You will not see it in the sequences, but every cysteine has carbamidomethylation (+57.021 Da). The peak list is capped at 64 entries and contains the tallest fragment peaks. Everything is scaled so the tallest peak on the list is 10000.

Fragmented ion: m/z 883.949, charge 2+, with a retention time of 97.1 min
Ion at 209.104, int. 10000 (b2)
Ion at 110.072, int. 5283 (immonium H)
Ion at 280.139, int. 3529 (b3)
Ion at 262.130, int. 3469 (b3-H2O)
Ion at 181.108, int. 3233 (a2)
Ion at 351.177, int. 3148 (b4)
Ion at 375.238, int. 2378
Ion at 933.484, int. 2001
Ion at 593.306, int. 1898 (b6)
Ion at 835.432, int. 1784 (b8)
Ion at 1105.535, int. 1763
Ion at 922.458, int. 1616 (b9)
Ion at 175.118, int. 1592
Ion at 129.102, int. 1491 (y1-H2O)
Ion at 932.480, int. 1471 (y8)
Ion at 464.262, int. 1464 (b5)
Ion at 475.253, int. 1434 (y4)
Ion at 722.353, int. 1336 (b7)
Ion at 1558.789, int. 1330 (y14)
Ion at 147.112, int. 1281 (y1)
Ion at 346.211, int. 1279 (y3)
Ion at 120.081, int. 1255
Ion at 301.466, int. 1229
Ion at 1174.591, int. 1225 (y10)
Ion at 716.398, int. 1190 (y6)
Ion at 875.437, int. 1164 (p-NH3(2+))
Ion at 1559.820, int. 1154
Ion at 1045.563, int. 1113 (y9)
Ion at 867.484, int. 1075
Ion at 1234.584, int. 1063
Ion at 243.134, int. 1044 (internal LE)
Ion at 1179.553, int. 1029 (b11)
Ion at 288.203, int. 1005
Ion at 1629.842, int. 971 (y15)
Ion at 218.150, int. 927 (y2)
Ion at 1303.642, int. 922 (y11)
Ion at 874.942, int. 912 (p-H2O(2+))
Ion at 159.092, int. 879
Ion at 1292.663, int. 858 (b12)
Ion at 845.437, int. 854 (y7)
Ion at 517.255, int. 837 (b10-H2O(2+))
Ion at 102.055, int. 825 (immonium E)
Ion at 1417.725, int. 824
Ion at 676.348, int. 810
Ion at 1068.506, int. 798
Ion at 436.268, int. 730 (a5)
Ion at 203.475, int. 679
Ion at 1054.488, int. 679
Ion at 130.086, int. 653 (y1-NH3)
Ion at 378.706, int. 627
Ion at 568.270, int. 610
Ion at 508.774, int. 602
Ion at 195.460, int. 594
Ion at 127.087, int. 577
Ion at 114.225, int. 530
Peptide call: HAAALEELSEQLEQAK
How sure: confident, 99%
Modified residues: none; Molecular formula: C75H123N21O28; Bond coverage: 15 of 15; Residues whose order the peaks leave open: none

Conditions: The specimen is from Sus scrofa domesticus. Proteolytic enzyme: trypsin. MS instrument: Q Exactive HF | fragmentation: HCD.